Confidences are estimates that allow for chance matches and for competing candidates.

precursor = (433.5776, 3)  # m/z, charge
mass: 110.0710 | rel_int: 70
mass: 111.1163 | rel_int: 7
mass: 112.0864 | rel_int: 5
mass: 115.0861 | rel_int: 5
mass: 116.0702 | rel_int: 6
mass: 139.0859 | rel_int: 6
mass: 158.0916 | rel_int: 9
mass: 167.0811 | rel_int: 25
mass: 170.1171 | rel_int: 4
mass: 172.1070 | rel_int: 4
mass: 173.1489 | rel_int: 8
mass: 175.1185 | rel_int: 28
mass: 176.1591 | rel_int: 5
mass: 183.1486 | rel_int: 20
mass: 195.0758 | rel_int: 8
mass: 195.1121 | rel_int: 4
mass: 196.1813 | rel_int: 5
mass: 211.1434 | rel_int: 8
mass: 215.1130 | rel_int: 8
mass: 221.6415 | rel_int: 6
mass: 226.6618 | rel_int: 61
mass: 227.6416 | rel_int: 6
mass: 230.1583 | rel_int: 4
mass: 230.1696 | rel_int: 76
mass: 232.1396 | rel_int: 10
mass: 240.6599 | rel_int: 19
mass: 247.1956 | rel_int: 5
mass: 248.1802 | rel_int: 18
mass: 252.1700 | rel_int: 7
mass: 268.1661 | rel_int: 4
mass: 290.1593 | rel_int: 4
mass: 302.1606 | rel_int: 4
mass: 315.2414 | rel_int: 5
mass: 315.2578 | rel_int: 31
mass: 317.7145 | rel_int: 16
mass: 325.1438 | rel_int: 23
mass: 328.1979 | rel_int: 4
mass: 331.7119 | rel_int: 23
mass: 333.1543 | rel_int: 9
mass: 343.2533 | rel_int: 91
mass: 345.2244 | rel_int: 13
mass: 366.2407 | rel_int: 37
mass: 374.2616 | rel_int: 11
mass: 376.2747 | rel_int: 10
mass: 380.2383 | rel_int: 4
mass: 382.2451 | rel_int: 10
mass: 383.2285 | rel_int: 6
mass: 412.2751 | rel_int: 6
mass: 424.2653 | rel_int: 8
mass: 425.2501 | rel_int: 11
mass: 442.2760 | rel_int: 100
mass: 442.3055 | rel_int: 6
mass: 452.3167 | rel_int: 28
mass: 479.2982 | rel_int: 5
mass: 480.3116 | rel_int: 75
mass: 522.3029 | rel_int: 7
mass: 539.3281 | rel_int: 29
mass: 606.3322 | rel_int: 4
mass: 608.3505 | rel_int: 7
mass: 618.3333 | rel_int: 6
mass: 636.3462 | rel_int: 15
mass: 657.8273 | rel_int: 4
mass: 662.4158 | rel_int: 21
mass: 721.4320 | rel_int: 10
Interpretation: [+229.1629]-LHLS[+79.9663]PPLGR
P(correct): 99%
Calculated monoisotopic mass: 1297.7111 Da
Protein match: Microtubule-associated serine/threonine-protein kinase 2 (MAST2, Q6P0Q8)
Location: 1378-1386
Precursor neutral mass: 1297.711 Da
Peak labels:
442.2760 y(4)
343.2533 b(1)
230.1696 cleaved tag
480.3116 b(2)
110.0710 imm(H)
315.2578 a(1)
539.3281 y(5)
175.1185 y(1)
452.3167 a(2)
331.7119 b(4)-H3PO4++
662.4158 b(4)-H3PO4
183.1486 int(PL-CO)
240.6599 b(2)++
345.2244 y(3)
425.2501 y(4)-NH3
232.1396 y(2)
721.4320 y(7)-H3PO4
158.0916 y(1)-NH3
211.1434 int(PL)
424.2653 y(4)-H2O
215.1130 y(2)-NH3
608.3505 y(6)-H3PO4
522.3029 y(5)-NH3
221.6415 y(4)++
112.0864 imm(R-NH3)
268.1661 int(PLG)
380.2383 b(5)-H3PO4++
328.1979 y(3)-NH3
195.1121 int(PP)

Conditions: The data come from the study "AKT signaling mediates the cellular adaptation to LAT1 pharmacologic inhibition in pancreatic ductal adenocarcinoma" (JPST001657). Sample from Homo sapiens. The peptides come from proteins digested with trypsin. These spectra were measured on Q Exactive.